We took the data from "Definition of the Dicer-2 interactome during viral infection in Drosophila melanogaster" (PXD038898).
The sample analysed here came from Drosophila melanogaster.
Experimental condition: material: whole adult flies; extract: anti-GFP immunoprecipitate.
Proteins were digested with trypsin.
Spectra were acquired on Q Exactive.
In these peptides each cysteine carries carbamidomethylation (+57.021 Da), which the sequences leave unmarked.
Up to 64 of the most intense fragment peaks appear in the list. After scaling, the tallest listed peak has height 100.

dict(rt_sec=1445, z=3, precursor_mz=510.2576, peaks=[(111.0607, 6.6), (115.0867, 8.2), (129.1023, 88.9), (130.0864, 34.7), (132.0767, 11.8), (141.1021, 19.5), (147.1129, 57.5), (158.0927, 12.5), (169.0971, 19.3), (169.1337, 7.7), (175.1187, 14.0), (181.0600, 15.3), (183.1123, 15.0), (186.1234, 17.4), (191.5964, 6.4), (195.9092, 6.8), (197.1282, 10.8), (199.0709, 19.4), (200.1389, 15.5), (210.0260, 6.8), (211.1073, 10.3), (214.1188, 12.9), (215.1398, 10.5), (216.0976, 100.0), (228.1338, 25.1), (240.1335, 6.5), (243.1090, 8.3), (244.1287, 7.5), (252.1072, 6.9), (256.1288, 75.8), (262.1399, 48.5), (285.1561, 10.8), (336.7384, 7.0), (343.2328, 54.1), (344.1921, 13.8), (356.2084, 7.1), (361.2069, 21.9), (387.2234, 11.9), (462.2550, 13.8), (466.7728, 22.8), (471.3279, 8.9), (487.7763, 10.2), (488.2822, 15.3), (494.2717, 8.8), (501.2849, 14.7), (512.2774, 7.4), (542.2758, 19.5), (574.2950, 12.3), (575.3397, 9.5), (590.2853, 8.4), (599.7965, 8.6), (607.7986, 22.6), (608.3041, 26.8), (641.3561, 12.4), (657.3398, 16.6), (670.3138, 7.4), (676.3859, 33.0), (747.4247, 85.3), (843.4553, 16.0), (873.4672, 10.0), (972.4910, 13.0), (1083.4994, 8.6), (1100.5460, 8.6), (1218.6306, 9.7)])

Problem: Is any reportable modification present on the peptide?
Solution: None to report.

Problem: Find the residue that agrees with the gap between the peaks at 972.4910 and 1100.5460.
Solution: gap=128.0550; residue=glutamine (Q); residue mass=128.0586

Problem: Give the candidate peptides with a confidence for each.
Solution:
#1 SQVNQEDQEKPVK (0.99)

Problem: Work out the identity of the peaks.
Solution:
y(1)-H2O	129.1023
y(1)-NH3	130.0864
y(1)	147.1129
b(2)-NH3	199.0709
b(2)	216.0976
y(3)	343.2328
y(6)-NH3++	356.2084
y(4)	471.3279
y(9)-NH3++	542.2758
y(10)++	607.7986
y(10)++ iso1	608.3041
y(11)++	657.3398
y(7)	843.4553
y(8)	972.4910
y(9)	1100.5460

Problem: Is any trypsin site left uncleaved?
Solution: Missed sites: 0.